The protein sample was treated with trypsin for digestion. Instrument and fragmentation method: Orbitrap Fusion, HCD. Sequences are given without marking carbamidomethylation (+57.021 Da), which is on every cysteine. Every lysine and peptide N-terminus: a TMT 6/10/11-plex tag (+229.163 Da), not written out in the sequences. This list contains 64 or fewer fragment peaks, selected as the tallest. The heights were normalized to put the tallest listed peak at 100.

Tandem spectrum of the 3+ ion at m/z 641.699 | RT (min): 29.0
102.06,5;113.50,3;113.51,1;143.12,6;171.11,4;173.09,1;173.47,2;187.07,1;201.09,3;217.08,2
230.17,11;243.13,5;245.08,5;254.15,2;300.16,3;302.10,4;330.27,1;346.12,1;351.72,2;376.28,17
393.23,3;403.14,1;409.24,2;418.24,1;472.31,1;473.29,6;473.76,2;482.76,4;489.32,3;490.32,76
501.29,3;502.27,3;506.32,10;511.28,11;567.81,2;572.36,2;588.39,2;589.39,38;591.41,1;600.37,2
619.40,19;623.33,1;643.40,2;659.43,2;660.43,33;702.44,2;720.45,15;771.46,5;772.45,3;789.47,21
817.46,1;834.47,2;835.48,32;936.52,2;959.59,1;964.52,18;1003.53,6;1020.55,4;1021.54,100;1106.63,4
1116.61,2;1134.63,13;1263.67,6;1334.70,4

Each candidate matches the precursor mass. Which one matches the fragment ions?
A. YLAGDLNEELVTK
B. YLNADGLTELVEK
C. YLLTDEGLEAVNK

C = YLLTDEGLEAVNK. Series b and y, matched ions: 3 for A, 3 for B and 15 for C.

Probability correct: 99%
Interpreted peaks:
y1 376.28
y2 490.32
y3 589.39
y4 660.43
y5 789.47
b1 393.23
b2 506.32
b3 619.40
b4 720.45
b5 835.48
b6 964.52
b7 1021.54
b8 1134.63
b9 1263.67
b10 1334.70
y2-18 472.31
y2-17 473.29
y3-17 572.36
y4-17 643.40
y5-18 771.46
b4-18 702.44
b5-18 817.46
b7-18 1003.53
b8-18 1116.61
a3 591.41
a6 936.52
a8 1106.63
internal GL-28 143.12
internal GL 171.11
internal EA-28 173.09
internal EG 187.07
internal EA 201.09
internal TD 217.08
internal LE 243.13
internal DE 245.08
internal EGL 300.16
internal DEG 302.10
internal TDE 346.12
internal TDEG 403.14
imm. E 102.06
intact tag 230.17